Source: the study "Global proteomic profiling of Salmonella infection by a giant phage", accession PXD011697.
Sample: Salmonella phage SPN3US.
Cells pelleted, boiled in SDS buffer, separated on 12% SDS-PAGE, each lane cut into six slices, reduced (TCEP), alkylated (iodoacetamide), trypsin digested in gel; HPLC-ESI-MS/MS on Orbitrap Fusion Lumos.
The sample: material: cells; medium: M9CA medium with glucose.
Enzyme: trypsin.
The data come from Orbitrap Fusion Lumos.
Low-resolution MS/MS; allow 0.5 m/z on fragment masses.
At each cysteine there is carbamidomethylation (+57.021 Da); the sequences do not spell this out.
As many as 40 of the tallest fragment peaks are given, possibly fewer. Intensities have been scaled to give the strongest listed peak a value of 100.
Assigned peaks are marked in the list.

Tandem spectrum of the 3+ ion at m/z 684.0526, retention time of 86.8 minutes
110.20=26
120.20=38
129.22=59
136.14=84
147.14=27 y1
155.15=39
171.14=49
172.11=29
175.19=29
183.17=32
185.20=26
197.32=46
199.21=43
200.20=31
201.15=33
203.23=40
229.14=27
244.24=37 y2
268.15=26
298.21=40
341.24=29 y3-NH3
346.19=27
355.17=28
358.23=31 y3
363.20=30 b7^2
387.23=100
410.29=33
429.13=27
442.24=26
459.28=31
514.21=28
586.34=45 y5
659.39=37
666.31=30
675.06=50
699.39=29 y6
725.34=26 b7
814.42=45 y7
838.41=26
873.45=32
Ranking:
1) (+42.01)-LKDGVGLLPTSLDIVENPK: 80%
2) another sequence or form: 20%
Measured neutral mass: 2049.136 Da